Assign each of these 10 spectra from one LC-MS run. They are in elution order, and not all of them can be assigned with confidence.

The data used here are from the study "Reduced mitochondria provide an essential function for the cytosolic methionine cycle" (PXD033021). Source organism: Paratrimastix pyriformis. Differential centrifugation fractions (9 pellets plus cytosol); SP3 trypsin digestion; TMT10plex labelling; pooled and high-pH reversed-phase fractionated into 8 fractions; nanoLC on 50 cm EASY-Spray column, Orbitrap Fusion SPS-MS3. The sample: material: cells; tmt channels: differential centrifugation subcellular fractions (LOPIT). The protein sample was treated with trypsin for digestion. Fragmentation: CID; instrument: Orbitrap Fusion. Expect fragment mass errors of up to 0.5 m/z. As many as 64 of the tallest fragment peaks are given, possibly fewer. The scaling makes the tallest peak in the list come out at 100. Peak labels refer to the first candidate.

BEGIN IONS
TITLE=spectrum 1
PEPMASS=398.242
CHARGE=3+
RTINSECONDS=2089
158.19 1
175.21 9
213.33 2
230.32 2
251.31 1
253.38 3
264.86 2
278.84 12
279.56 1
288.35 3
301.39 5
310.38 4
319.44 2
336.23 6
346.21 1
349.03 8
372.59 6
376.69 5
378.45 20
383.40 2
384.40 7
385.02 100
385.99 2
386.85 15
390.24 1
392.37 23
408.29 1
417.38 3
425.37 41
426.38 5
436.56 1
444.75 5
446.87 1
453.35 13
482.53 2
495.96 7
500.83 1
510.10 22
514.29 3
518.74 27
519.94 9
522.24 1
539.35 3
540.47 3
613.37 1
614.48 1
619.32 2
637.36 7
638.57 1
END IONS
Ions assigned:
175.21 y1
278.84 b3 2+
288.35 y2
301.39 b1
319.44 y5 2+
385.02 b5 2+
392.37 p-H2O 3+
425.37 y3
426.38 y3 13C
453.35 b6 2+
510.10 b7 2+
540.47 y4
637.36 y5
Putative peptide: [+229.1629]-AVRPDHLR (0.95)
Chemical formula: C49[13C]4H90N17[15N]O13
Order not fixed by the main ion series: V2-R3

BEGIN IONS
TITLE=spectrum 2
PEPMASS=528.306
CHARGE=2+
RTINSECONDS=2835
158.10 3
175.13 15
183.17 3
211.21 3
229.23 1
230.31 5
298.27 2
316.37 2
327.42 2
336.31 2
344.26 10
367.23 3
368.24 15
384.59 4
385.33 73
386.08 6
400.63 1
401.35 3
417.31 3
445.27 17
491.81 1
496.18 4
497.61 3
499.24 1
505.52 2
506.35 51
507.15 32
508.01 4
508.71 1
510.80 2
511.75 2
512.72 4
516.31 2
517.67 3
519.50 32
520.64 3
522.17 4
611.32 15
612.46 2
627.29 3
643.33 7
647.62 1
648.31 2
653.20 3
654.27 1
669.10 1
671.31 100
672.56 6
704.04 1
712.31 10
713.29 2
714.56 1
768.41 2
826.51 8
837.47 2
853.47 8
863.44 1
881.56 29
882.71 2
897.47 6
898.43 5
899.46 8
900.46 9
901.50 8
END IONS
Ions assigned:
158.10 y1-NH3
175.13 y1
316.37 a1
344.26 b1
367.23 y3-H2O
368.24 y3-NH3
385.33 y3
417.31 a2
445.27 b2
519.50 p-H2O 2+
611.32 y5
612.46 y5 13C
643.33 a4
671.31 b4
712.31 y6
713.29 y6 13C
768.41 b5
853.47 a6
881.56 b6
882.71 b6 13C
Putative peptide: [+229.1629]-NTPEPIR (0.80)

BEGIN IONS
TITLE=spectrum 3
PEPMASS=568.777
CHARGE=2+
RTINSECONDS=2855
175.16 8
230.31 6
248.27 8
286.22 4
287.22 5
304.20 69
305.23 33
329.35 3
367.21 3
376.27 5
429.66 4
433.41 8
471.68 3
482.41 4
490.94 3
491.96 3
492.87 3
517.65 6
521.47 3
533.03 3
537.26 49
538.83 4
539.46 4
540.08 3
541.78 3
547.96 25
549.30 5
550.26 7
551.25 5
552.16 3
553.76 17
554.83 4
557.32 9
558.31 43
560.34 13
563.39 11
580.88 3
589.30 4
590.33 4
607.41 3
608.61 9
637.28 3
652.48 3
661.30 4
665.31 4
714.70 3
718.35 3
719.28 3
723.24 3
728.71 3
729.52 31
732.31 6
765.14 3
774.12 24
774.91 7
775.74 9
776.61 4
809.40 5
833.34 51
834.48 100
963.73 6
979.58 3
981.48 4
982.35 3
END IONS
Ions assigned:
175.16 y1
286.22 y2-H2O
287.22 y2-NH3
304.20 y2
329.35 b1
547.96 y4
589.30 b3
718.35 b4
833.34 b5
Putative peptide: [+229.1629]-VMEEDER (0.55)

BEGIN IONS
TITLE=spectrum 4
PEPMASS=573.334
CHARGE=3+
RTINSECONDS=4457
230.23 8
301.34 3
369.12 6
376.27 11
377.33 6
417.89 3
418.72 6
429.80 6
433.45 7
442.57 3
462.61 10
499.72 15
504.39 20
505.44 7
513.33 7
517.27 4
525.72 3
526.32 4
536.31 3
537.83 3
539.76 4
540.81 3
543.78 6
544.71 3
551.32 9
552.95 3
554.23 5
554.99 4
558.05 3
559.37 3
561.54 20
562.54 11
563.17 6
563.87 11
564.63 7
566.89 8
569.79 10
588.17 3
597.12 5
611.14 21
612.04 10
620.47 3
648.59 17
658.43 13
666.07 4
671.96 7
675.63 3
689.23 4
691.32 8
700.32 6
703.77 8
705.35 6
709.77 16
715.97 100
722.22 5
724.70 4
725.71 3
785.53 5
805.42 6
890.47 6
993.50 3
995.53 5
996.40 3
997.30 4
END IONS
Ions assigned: no ion series assigned
Putative peptide: no peptide assigned

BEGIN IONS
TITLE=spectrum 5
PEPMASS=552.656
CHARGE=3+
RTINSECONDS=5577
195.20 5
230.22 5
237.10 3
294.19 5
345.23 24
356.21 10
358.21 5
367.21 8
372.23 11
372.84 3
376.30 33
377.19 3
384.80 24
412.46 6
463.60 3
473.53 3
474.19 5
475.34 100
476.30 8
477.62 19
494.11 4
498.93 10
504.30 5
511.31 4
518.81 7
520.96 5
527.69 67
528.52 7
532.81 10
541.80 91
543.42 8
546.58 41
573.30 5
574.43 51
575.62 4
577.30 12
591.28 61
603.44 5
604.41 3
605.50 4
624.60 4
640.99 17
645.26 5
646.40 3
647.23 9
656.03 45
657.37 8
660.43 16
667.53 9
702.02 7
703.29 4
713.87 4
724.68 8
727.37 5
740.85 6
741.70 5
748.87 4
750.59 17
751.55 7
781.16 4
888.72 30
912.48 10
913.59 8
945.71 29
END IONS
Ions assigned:
356.21 y4 2+
376.30 y1
377.19 y1 13C
384.80 y5 2+
475.34 y2
476.30 y2 13C
498.93 y7 2+
532.81 b8-H2O 2+
541.80 b8 2+
546.58 p-H2O 3+
574.43 y3
575.62 y3 13C
591.28 b9 2+
640.99 b10 2+
657.37 y10 2+
660.43 b4
Putative peptide: [+229.1629]-LMGELDGHVVK[+229.1629] (0.95)
Chemical formula: C68[13C]8H128N16[15N]2O20S
Order not fixed by the main ion series: M2-E4, L5-D6

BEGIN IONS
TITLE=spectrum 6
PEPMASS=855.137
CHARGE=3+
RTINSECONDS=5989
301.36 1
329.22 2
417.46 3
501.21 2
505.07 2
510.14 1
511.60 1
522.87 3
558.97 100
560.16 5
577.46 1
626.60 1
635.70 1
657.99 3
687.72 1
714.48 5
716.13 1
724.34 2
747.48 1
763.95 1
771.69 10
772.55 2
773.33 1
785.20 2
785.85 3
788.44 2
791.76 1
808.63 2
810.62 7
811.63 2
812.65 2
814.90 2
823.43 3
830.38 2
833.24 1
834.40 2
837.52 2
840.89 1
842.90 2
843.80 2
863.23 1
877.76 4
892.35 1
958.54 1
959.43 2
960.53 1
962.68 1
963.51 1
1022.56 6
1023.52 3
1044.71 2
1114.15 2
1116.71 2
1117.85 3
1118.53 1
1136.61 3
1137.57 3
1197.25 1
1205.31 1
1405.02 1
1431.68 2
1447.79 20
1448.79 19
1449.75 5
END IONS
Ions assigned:
417.46 b3 2+
558.97 b6 2+
657.99 b8 2+
714.48 b9 2+
771.69 b10 2+
810.62 y7
811.63 y7 13C
877.76 b12 2+
1022.56 y9
1023.52 y9 13C
1116.71 b6
1136.61 y10
1447.79 y13
1448.79 y13 13C
Putative peptide: [+229.1629]-VFK[+229.1629]PADPTLNPDGSVTQYR (0.98)
Chemical formula: C110[13C]8H185N27[15N]2O34
Order not fixed by the main ion series: V1-K3, P4-D6, P7-T8, P11-D12, G13-R19

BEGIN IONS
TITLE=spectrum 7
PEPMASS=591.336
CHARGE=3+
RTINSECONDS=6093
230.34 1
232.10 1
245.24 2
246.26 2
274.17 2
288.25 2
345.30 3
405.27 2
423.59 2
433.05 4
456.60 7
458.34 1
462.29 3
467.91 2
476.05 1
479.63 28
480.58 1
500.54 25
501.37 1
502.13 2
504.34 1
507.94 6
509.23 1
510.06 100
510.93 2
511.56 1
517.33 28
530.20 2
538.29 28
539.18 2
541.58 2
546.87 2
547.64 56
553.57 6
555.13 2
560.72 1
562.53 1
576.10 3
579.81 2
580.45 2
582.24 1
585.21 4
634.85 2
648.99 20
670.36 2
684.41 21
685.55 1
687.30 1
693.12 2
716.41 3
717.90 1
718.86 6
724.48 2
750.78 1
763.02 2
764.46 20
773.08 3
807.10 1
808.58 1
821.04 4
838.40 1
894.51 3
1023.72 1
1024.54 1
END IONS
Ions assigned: no ion series assigned
Putative peptide: unknown

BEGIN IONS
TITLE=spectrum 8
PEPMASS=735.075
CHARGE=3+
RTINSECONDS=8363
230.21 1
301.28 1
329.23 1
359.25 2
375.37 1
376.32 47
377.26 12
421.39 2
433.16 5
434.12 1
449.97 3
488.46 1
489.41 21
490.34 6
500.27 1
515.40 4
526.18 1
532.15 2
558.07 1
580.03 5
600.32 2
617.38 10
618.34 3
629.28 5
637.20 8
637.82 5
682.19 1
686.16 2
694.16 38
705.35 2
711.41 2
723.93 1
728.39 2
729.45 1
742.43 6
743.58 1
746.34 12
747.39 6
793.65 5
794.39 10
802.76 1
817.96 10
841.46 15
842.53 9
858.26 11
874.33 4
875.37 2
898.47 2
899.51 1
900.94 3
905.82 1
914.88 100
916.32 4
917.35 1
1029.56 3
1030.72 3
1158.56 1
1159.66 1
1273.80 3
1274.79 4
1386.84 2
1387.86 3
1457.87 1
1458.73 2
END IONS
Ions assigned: no ion series assigned
Putative peptide: unidentified

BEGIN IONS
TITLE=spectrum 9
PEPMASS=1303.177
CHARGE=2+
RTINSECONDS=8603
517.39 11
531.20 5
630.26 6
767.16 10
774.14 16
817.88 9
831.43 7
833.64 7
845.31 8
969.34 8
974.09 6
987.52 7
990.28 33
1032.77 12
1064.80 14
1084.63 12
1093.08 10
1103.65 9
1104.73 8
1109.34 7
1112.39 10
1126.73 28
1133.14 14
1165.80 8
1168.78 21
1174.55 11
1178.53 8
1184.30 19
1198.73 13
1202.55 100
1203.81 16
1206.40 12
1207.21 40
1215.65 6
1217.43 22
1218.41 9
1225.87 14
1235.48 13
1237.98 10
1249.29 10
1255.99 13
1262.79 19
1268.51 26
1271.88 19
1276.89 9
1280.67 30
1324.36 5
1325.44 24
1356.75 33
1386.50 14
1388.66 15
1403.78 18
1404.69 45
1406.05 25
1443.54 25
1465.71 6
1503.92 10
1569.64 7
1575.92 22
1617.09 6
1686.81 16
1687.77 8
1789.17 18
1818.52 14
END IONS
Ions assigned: no ion series assigned
Putative peptide: unidentified

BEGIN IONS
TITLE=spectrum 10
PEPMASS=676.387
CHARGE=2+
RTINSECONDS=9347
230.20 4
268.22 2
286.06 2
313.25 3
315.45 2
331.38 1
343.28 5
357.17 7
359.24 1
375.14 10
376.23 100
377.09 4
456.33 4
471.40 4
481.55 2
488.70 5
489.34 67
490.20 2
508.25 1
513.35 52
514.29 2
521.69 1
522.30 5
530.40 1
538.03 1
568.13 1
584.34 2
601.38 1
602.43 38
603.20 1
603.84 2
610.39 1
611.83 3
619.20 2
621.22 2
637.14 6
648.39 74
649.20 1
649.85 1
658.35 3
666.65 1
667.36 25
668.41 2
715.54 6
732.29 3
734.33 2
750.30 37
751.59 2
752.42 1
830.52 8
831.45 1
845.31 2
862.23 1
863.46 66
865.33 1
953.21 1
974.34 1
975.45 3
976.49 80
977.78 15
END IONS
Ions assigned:
357.17 b4-H2O
375.14 b4
376.23 y1
377.09 y1 13C
471.40 y2-H2O
489.34 y2
490.20 y2 13C
522.30 b5
602.43 y3
611.83 y9 2+
637.14 b6
667.36 p-H2O 2+
715.54 y4
732.29 b7-H2O
750.30 b7
830.52 y5
831.45 y5 13C
863.46 b8
976.49 b9
977.78 y6
Putative peptide: [+42.0106]-SSSAFDILLK[+229.1629] (0.99)
Chemical formula: C59[13C]4H103N12[15N]O19
Order not fixed by the main ion series: S2-A4